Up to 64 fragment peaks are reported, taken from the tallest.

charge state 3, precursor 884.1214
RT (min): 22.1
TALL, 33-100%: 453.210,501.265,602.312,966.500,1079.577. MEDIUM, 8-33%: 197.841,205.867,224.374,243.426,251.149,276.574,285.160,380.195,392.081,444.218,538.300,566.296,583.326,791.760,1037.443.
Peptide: AGGLGNLIADMLGSDSVIGGHLTPEQK (60%)
Measured neutral mass: 2649.342 Da
Peak labels:
* 251.15 = HL internal
* 453.21 = b6-NH3
* 501.27 = y4
* 566.30 = b7-NH3
* 583.33 = b7
* 602.31 = y5
* 966.50 = y9
* 1079.58 = y10

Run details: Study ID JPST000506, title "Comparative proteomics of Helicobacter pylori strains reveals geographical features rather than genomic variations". Enzyme used for proteolysis: trypsin.